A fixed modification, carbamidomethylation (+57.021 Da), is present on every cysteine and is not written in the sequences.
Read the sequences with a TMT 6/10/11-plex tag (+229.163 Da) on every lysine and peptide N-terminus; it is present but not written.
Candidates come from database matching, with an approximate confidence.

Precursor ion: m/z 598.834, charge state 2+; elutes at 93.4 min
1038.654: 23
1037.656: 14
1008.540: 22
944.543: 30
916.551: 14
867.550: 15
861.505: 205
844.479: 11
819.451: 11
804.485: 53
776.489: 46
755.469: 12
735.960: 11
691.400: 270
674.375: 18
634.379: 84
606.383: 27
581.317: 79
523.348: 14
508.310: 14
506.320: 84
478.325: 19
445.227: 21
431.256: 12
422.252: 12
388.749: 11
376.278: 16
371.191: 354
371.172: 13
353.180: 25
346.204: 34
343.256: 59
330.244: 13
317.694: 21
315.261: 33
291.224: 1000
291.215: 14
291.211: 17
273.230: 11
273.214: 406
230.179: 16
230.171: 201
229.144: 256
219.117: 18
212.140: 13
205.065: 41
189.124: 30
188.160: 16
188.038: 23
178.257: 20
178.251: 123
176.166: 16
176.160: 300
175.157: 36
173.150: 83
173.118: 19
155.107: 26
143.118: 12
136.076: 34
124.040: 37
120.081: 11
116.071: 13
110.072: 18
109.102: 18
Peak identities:
189.124 → y2 +VA
343.256 → b1 +L
506.320 → b2 +Y
634.379 → b3 +Q
691.400 → b4 +G
804.485 → b5 +I
861.505 → b6 +G
1008.540 → b7 +M(ox)
674.375 → b4-NH3
844.479 → b6-NH3
944.543 → b7-CH4SO
315.261 → a1
478.325 → a2
606.383 → a3
776.489 → a5
136.076 → Y immonium
230.171 → whole tag
Peptide: LYQGIGM(ox)VA, probability 0.99
PTMs: oxidation on M7 | Molecular formula: C51[13C]4H90N11[15N]O15S | Monoisotopic mass: 1195.6474 Da | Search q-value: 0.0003 | Protein match: Peptidoglycan-binding LysM (Dhaf_2242, B8FSR2) | Organism: Desulfitobacterium hafniense | Measured neutral mass: 1195.653 Da | Specificity: one end was not made by the enzyme

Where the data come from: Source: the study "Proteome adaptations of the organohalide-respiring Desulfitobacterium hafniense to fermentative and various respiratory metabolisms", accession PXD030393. Sample species: Desulfitobacterium hafniense DCB-2. Experimental condition: strain: DCB-2; material: cells; extract: OFF-Gel peptide fraction; fraction: 04. Protease used: trypsin. Instrument: Orbitrap Fusion Lumos; fragmentation: HCD.